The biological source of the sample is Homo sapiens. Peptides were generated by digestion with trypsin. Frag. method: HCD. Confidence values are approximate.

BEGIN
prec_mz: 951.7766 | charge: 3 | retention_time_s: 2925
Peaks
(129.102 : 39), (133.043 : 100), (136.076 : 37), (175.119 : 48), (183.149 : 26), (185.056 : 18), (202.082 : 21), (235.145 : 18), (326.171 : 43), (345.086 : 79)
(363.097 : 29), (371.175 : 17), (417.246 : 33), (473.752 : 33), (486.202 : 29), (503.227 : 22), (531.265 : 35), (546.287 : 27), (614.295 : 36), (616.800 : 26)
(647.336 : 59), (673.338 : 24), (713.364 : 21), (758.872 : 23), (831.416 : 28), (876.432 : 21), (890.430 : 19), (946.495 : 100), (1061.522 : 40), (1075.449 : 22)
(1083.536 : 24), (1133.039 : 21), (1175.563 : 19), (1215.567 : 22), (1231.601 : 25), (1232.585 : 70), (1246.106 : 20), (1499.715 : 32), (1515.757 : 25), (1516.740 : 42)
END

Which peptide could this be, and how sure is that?
1. DSC[+57.0215]PLDC[+57.0215]KVYVGNLGNN[+0.9840]GNKTELER	near certain, 99%

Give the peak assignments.
  133.04 immonium C(cam)
  946.50 y8
  345.09 b3-H2O
  1232.59 y11
  647.34 y5
  175.12 y1
  326.17 internal PLD
  1516.74 y14
  1061.52 y9
  136.08 immonium Y
  614.30 internal PLDC[+57.0215]K
  531.27 y9²⁺
  417.25 y3
  473.75 y8²⁺
  1499.72 y14-NH3
  363.10 b3
  486.20 internal C[+57.0215]PLD
  546.29 y4
  616.80 y11²⁺
  1083.54 y19²⁺
  673.34 y12²⁺
  758.87 y14²⁺
  1215.57 y11-NH3
  503.23 internal DC[+57.0215]KV
  1075.45 b9
  713.36 internal PLDC[+57.0215]KV
  1246.11 y22²⁺
  1175.56 y10
  185.06 b2-H2O
  371.18 internal C[+57.0215]PL